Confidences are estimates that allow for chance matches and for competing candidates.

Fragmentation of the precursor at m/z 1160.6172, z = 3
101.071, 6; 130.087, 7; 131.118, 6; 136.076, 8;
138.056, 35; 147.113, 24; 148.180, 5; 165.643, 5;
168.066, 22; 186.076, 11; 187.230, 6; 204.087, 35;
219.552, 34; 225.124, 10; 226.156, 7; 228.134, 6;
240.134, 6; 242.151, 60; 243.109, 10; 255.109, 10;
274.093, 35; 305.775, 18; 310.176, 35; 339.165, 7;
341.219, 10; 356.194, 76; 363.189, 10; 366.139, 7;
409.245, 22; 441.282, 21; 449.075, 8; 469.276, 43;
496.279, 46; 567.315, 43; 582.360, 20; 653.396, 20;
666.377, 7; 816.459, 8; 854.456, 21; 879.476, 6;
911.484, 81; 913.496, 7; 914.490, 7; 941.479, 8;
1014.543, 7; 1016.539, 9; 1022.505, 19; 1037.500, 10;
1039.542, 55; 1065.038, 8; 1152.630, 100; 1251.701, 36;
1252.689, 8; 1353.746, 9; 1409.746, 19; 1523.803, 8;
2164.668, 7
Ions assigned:
147.11: y1 +K
310.18: y2 +Y
409.25: y3 +V
496.28: y4 +S
567.32: y5 +A
666.38: y6 +V
854.46: y8 +ST
911.48: y9 +G
1039.54: y10 +Q
1152.63: y11 +L
1251.70: y12 +V
1409.75: y14 +GT
1523.80: y15 +N
242.15: b2 +IQ
356.19: b3 +N
469.28: b4 +I
582.36: b5 +L
941.48: b8 +TEE
914.49: b16^2+
130.09: y1-NH3
1022.51: y10-NH3
225.12: b2-NH3
339.17: b3-NH3
441.28: a4
913.50: a8
226.16: int. PK
228.13: int. NI
243.11: int. QN
341.22: int. NIL
653.40: int. PKVTQV
101.07: immonium Q
136.08: immonium Y
Possible sequences:
1. IQNILTEEPKVTQVYAENGTVLQGSTVASVYK - 0.99
Share of listed intensity explained: 72% | Backbone bonds with an ion: 19 of 31 | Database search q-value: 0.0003 | Protein: Serum paraoxonase/arylesterase 1 (PON1, P27169) | Location: 307-338 | Taxon: Homo sapiens | Residues the ladder does not order: I1-Q2, T6-E8, P9-A16, G19-T20, S25-T26

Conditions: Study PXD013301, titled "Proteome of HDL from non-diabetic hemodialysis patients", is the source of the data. The specimen is from Homo sapiens. Experimental condition: material: HDL from plasma; clinical group: hemodialysis, non-diabetic. Protease: trypsin. Acquisition was done on Q Exactive.